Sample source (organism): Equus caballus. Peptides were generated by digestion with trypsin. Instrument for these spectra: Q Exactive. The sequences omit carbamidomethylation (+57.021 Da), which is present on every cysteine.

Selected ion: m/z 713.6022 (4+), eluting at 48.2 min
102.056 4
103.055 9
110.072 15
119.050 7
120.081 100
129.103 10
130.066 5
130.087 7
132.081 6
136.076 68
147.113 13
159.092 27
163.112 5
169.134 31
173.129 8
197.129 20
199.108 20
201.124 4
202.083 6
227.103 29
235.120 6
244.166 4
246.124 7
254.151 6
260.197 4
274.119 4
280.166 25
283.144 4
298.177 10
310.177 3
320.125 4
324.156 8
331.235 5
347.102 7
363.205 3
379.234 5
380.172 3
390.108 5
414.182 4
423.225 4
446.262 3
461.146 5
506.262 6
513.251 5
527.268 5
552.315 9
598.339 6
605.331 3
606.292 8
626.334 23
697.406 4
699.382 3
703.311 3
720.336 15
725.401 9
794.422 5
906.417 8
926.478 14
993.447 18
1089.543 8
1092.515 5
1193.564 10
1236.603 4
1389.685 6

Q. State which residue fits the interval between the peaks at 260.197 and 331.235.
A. The gap amounts to 71.038; the matching residue is alanine (A) at residue mass 71.037.

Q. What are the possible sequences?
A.
#1 VPVGCLVSNYFPEPVTVSWNCDALK	99%

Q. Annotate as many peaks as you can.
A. 102.056 (immonium E), 120.081 (immonium F), 129.103 (y1-H2O), 130.087 (y1-NH3), 136.076 (immonium Y), 147.113 (y1), 159.092 (immonium W), 169.134 (a2), 173.129 (VT-CO internal), 197.129 (b2), 199.108 (PE-CO internal), 201.124 (VT internal), 202.083 (SN internal), 227.103 (PE internal), 246.124 (SW-CO internal), 254.151 (PVG internal), 260.197 (y2), 274.119 (SW internal), 280.166 (PVT-H2O internal), 298.177 (PVT internal), 324.156 (PEP internal), 331.235 (y3), 347.102 (CDA internal), 390.108 (NCD internal), 414.182 (PVGC internal), 423.225 (PEPV internal), 446.262 (y4), 461.146 (NCDA internal), 513.251 (b5), 527.268 (PVGCL internal), 598.339 (a6), 606.292 (y5), 626.334 (b6), 697.406 (a7), 703.311 (y6-NH3), 720.336 (y6), 725.401 (b7), 794.422 (b8-H2O), 906.417 (y7), 926.478 (b9), 993.447 (y8), 1089.543 (b10), 1092.515 (y9), 1193.564 (y10), 1236.603 (b11), 1389.685 (y12)

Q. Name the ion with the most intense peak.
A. Ion: immonium F. m/z: 120.081. Corresponds to the immonium ion of phenylalanine.

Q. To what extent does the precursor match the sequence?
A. Referenced to the computed m/z of 713.6003, the error is +2.7 ppm.

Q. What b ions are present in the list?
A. b2, b5, b6, b7, b9, b10 and b11.

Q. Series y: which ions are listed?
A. y1, y2, y3, y4, y5, y6, y7, y8, y9, y10 and y12.